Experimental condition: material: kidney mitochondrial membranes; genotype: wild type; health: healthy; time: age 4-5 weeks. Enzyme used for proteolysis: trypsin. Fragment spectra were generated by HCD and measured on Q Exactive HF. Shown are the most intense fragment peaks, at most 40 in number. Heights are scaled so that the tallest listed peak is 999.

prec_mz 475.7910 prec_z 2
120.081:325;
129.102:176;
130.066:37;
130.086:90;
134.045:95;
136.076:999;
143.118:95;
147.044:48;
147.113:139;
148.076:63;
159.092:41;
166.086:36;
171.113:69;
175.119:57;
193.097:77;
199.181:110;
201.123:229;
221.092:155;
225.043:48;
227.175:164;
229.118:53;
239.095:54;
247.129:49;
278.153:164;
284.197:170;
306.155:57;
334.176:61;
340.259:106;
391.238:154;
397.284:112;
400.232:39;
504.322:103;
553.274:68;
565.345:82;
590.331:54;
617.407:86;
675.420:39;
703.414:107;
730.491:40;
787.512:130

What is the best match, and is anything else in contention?
1) YGLLILMK [98%]

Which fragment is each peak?
y1+ +K (147.113) | y2+ +M (278.153) | y3+ +L (391.238) | y4+ +I (504.322) | y5+ +L (617.407) | y6+ +L (730.491) | y7+ +G (787.512) | b2+ +YG (221.092) | b3+ +L (334.176) | y1-H2O+ (129.102) | y1-NH3+ (130.086) | a2+ (193.097) | int(GL-CO) (143.118) | int(GL) (171.113) | int(LL-CO) (199.181) | int(LL) (227.175) | int(GLL) (284.197) | int(LLI) (340.259) | int(GLLI) (397.284) | immonium Y (136.076)

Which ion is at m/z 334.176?
The identity of the m/z 334.176 peak is b3+: the first 3 residues (YGL), charge 1+.

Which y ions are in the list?
y1, y2, y3, y4, y5, y6 and y7.

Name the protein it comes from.
Cytochrome P450 2E1 (Cyp2e1, Q05421), residues 310 to 317.

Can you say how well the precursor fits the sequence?
Using the theoretical m/z of 475.7908, one obtains an error of +0.4 ppm.